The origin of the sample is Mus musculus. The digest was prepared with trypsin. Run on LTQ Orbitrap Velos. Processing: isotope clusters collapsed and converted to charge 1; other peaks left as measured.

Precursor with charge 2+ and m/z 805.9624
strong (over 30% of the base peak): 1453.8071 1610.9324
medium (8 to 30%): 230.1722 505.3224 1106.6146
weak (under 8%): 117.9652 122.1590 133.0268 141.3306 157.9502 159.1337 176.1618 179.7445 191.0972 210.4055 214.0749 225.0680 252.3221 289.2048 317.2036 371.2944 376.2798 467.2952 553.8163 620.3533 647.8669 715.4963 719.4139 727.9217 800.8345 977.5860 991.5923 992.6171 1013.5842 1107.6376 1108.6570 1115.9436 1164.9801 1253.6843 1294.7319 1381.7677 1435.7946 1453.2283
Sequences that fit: {"[TMT6plex]-SWMK[TMT6plex]DEK[TMT6plex]": "90%"}
Mass error: -0.2 ppm
Share of listed intensity explained: 49%
Backbone bonds with an ion: 5 of 6
From protein: Aldehyde dehydrogenase family 3 member B1 (Aldh3b1, Q80VQ0)
Residues: 80-86
Taxon: Mus musculus
Fragment ions:
whole tag: 230.1722
a1: 289.2048
b1: 317.2036
y1: 376.2798
y2: 505.3224
b5(2+): 553.8163
y3: 620.3533
y6(2+): 647.8669
b4: 991.5923
b5: 1106.6146
y5: 1108.6570
y6: 1294.7319
precursor: 1610.9324